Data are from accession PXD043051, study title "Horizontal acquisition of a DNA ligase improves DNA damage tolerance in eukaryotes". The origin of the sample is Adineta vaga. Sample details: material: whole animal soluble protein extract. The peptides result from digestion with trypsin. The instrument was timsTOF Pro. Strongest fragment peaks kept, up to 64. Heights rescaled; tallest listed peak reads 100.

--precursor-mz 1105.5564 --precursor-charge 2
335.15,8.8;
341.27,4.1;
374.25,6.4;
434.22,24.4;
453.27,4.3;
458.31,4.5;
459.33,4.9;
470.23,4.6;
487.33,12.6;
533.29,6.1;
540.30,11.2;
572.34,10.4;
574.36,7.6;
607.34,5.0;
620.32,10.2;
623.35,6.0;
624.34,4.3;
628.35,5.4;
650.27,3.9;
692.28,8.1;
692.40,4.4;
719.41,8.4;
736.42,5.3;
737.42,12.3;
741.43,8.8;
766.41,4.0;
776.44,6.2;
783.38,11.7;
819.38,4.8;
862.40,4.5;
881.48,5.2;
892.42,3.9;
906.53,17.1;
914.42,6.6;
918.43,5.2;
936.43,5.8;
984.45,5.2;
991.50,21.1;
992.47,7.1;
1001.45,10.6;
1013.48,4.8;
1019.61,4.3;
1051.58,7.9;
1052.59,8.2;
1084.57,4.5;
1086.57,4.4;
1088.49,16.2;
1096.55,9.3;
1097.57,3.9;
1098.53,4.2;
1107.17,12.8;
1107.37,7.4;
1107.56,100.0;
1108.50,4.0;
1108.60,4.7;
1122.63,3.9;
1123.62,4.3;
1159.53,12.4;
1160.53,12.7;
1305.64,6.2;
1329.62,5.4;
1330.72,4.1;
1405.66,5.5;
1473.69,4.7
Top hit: ILLFSYGSGLASSMYSVVC[Carbamidomethyl]R (high, 99%)
Formula: C99H156N24O29S2 | Theoretical neutral mass: 2209.0911 Da | Mass error: +3.2 ppm | Precursor neutral mass: 2209.098 Da
Matched peaks:
335.15,8.8 [y2];
341.27,4.1 [unknown];
374.25,6.4 [int LLF];
434.22,24.4 [y3];
453.27,4.3 [unknown];
458.31,4.5 [unknown];
459.33,4.9 [a4];
470.23,4.6 [unknown];
487.33,12.6 [b4];
533.29,6.1 [y4];
540.30,11.2 [unknown];
572.34,10.4 [unknown];
574.36,7.6 [b5];
607.34,5.0 [unknown];
620.32,10.2 [y5];
623.35,6.0 [unknown];
624.34,4.3 [unknown];
628.35,5.4 [unknown];
650.27,3.9 [unknown];
692.28,8.1 [unknown];
692.40,4.4 [unknown];
719.41,8.4 [b6-H2O];
736.42,5.3 [unknown];
737.42,12.3 [b6];
741.43,8.8 [unknown];
766.41,4.0 [unknown];
776.44,6.2 [b7-H2O];
783.38,11.7 [y6];
819.38,4.8 [unknown];
862.40,4.5 [y16^2];
881.48,5.2 [b8];
892.42,3.9 [unknown];
906.53,17.1 [unknown];
914.42,6.6 [y7];
918.43,5.2 [unknown];
936.43,5.8 [unknown];
984.45,5.2 [unknown];
991.50,21.1 [unknown];
992.47,7.1 [y18^2];
1001.45,10.6 [y8];
1013.48,4.8 [unknown];
1019.61,4.3 [unknown];
1051.58,7.9 [b10];
1052.59,8.2 [b10 13C];
1084.57,4.5 [unknown];
1086.57,4.4 [unknown];
1088.49,16.2 [y9];
1096.55,9.3 [p-H2O^2];
1097.57,3.9 [unknown];
1098.53,4.2 [unknown];
1107.17,12.8 [unknown];
1107.37,7.4 [unknown];
1107.56,100.0 [unknown];
1108.50,4.0 [unknown];
1108.60,4.7 [unknown];
1122.63,3.9 [b11];
1123.62,4.3 [unknown];
1159.53,12.4 [y10];
1160.53,12.7 [y10 13C];
1305.64,6.2 [unknown];
1329.62,5.4 [y12];
1330.72,4.1 [unknown];
1405.66,5.5 [unknown];
1473.69,4.7 [y14]
Probable co-eluting peptide: LPLESPVAVIGDASGSMEVAIR [z=2] - b4 = 453.27, y4 = 458.31, b5 = 540.30, b7 = 736.42, b9 = 906.53, b10 = 1019.61, y13 = 1305.64